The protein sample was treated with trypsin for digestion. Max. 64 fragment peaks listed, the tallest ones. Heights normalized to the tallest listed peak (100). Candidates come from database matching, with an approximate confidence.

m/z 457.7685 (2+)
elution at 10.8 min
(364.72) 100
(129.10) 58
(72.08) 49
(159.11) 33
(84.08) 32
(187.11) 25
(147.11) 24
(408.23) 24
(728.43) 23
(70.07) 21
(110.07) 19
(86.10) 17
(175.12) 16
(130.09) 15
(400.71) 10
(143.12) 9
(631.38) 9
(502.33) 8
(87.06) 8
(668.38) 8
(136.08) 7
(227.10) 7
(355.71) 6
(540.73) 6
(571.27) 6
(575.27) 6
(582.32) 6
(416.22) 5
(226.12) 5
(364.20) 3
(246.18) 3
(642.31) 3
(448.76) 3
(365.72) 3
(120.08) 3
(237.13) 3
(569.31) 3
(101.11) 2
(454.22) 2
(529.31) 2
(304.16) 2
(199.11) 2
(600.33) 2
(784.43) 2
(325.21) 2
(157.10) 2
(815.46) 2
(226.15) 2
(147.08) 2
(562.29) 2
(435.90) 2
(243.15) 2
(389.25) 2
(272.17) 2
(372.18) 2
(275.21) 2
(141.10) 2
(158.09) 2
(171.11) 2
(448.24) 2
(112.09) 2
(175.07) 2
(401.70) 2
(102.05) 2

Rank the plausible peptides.
VSPELNKK
ID confidence: 0.99

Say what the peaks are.
70.07 [immonium P] | 72.08 [immonium V] | 84.08 [immonium K-NH3] | 86.10 [immonium L/I] | 87.06 [immonium N] | 101.11 [immonium K] | 102.05 [immonium E] | 129.10 [y1-H2O] | 130.09 [y1-NH3] | 147.11 [y1] | 159.11 [a2] | 187.11 [b2] | 199.11 [PE-CO internal] | 227.10 [PE internal] | 243.15 [NK internal] | 275.21 [y2] | 355.71 [y6-H2O(2+)] | 364.72 [y6(2+)] | 389.25 [y3] | 408.23 [y7(2+)] | 448.76 [precursor-H2O(2+)] | 502.33 [y4] | 582.32 [PELNK internal] | 631.38 [y5] | 728.43 [y6] | 815.46 [y7]

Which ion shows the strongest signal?
m/z 364.72 is y6(2+): the last 6 residues (PELNKK), charge 2+.

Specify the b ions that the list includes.
b2.

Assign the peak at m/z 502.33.
That peak, m/z 502.33, is y4: the last 4 residues (LNKK), charge 1+.